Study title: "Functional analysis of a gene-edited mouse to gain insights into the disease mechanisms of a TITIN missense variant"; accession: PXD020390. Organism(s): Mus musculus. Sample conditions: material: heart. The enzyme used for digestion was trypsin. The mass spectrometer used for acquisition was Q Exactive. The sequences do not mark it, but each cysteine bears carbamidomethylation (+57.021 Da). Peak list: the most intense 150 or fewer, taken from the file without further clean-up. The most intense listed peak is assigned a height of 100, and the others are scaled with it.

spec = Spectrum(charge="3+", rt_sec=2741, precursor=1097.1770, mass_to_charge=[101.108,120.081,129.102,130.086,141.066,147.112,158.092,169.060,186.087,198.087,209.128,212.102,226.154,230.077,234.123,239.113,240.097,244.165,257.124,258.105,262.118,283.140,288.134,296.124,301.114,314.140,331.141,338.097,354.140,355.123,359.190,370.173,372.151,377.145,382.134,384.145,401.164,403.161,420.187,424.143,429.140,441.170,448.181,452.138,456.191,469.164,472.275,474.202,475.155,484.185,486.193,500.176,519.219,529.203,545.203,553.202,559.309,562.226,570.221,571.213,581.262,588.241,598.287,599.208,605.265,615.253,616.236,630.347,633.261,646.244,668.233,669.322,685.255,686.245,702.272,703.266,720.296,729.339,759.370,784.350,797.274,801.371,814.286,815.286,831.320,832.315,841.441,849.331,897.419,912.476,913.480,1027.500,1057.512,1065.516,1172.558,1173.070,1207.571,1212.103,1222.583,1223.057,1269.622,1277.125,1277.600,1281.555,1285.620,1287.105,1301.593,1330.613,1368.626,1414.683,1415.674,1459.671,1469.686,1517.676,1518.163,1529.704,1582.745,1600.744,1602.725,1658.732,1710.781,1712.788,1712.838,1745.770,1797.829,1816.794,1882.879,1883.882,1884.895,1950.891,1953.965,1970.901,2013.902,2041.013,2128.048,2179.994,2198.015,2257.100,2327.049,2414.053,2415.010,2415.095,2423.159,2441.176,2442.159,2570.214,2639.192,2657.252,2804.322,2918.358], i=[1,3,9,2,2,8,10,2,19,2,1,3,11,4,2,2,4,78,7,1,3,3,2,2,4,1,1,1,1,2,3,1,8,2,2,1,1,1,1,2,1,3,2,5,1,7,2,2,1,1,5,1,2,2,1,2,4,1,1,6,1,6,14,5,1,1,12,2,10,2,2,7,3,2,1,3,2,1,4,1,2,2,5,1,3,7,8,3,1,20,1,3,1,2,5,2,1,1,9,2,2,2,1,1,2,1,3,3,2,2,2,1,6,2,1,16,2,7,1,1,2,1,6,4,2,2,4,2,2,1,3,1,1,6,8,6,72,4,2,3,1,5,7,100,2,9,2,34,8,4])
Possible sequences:
- NAADNFSEPSESSGAITARDEIDAPNASLDPK [99%]
Chemical formula: C136H213N39O56 | Calculated monoisotopic mass: 3288.5018 Da | Error: +2.2 ppm | Cleavages seen: 23 of 31 | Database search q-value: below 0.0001 | From protein: Titin (Ttn, A2ASS6) | Residues the ladder does not order: N1-A2, G14-I16, T17-D20, E21-I22, P25-N26
What each peak is: 147.11 [y1 +K]; 244.17 [y2 +P]; 359.19 [y3 +D]; 472.28 [y4 +L]; 559.31 [y5 +S]; 630.35 [y6 +A]; 841.44 [y8 +PN]; 912.48 [y9 +A]; 1027.50 [y10 +D]; 1269.62 [y12 +EI]; 1712.84 [y16]; 1953.97 [y19 +GAI]; 2041.01 [y20 +S]; 2128.05 [y21 +S]; 2257.10 [y22 +E]; 1172.56 [y23 2+ +S]; 2441.18 [y24 +P]; 2570.21 [y25 +E]; 1285.62 [y25 2+]; 2657.25 [y26 +S]; 2804.32 [y27 +F]; 2918.36 [y28 +N]; 1459.67 [y28 2+]; 186.09 [b2 +NA]; 257.12 [b3 +A]; 372.15 [b4 +D]; 486.19 [b5 +N]; 633.26 [b6 +F]; 720.30 [b7 +S]; 849.33 [b8 +E]; 129.10 [y1-H2O]; 130.09 [y1-NH3]; 226.15 [y2-H2O]; 2423.16 [y24-H2O]; 169.06 [b2-NH3]; 239.11 [b3-H2O]; 240.10 [b3-NH3]; 354.14 [b4-H2O]; 355.12 [b4-NH3]; 469.16 [b5-NH3]; 615.25 [b6-H2O]; 616.24 [b6-NH3]; 703.27 [b7-NH3]; 831.32 [b8-H2O]; 832.32 [b8-NH3]; 158.09 [a2]; 605.27 [a6]; 212.10 [internal-PN]; 230.08 [internal-DN]; 234.12 [internal-NF-CO]; 262.12 [internal-NF]; 283.14 [internal-APN]; 301.11 [internal-ADN]; 370.17 [internal-PNAS]; 377.15 [internal-DNF]; 401.16 [internal-SEPS]; 448.18 [internal-ADNF]; 101.11 [Imm-K]; 120.08 [Imm-F]; 913.48 [y9 13C]; 1173.07 [y23 2+ 13C]; 2442.16 [y24 13C]